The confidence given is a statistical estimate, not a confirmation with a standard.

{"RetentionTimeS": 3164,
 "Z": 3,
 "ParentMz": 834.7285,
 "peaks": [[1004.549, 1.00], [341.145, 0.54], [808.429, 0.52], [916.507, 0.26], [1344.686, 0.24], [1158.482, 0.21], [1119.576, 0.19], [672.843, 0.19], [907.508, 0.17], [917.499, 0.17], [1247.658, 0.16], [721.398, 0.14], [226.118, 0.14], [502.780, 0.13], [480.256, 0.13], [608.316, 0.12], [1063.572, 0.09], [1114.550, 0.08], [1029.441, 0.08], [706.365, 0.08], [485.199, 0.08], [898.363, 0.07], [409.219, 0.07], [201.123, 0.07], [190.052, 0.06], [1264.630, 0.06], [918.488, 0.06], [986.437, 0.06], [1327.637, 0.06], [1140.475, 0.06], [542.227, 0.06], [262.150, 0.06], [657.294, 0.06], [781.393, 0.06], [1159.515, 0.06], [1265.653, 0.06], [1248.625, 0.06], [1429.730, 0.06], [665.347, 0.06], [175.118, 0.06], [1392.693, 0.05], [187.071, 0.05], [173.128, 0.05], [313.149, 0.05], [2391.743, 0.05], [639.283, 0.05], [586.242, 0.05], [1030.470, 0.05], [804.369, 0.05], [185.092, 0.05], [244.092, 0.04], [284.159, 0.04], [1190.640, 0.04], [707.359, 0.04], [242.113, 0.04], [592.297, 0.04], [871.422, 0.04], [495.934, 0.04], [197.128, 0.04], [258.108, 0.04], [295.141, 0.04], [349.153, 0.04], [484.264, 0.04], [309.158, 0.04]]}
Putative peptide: GDPSGAGSEASLEPGADPVSLQAFSR
Estimated confidence: near certain
Modifications: none; Elemental formula: C105H164N30O41; Explained intensity: 68%; Precursor neutral mass: 2501.164 Da; Order taken from the database: G1-A6, S8-L12, P14-A16
Labelled peaks: 1004.549 is y9, 341.145 is int. PGAD, 808.429 is y7, 1344.686 is y13, 1158.482 is b13, 1119.576 is y10, 672.843 is y13(2+), 907.508 is y8, 721.398 is y6, 226.118 is int. PGA, 502.780 is y9(2+), 480.256 is y4, 608.316 is y5, 1029.441 is b12, 485.199 is b6, 898.363 is b11-H2O, 409.219 is y3, 201.123 is int. SL, 1140.475 is b13-H2O, 542.227 is b7, 262.150 is y2, 175.118 is y1, 187.071 is int. AD, 173.128 is int. SL-CO, 313.149 is int. PSGA, 185.092 is int. PS, 244.092 is int. GAD, 284.159 is int. PVS, 242.113 is a3, 197.128 is int. PV

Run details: The sample originates from Canis lupus familiaris. Experimental condition: strain: MDCK; material: cells; genotype: FLAG-tagged ASK1 stable expression with tetracycline-inducible Scrib shRNA; extract: biotin switch, anti-FLAG immunoprecipitation of ASK1, trypsin digest. The proteins underwent trypsin digestion. Which instrument? Q Exactive.